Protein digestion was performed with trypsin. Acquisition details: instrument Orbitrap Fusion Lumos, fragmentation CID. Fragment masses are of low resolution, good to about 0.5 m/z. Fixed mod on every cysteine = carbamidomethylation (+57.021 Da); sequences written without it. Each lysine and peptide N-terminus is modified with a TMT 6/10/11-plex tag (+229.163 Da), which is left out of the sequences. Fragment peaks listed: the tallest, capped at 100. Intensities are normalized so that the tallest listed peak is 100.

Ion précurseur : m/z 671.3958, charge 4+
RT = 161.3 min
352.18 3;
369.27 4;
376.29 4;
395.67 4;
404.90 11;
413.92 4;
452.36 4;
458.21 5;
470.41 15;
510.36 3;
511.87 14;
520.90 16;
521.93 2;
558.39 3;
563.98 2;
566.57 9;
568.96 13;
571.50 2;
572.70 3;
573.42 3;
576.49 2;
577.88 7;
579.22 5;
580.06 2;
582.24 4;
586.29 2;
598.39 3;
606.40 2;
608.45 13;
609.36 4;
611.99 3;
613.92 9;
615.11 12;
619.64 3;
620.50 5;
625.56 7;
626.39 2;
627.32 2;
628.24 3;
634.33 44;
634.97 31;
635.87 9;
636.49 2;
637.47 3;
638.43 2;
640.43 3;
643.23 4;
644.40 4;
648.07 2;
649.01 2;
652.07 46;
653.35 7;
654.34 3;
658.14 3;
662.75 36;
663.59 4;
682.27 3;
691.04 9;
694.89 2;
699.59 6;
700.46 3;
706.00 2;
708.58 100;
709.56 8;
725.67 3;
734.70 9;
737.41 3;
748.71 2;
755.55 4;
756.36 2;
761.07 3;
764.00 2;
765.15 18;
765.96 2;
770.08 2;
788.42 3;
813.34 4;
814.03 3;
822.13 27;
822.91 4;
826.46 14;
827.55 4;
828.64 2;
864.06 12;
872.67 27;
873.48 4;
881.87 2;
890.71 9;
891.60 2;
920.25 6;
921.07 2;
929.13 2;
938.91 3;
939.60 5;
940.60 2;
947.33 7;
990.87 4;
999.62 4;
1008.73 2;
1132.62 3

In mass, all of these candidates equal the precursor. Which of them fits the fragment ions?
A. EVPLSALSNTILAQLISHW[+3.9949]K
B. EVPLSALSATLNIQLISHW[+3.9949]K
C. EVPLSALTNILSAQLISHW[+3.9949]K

C, EVPLSALTNILSAQLISHW[+3.9949]K. Matched b and y ions stand at 17 for A, 16 for B and 21 for C.

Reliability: fairly high
Peak identities: y1 (376.29), b2 (458.21), b7++ (470.41), b8++ (520.90), y2 (566.57), y8++ (608.45), b10++ (634.33), y9++ (652.07), b11++ (691.04), y10++ (708.58), b12++ (734.70), b5 (755.55), b5 isotope (756.36), y11++ (765.15), y12++ (822.13), b6 (826.46), b6 isotope (827.55), y13++ (872.67), b15++ (890.71), b7 (939.60), b7 isotope (940.60)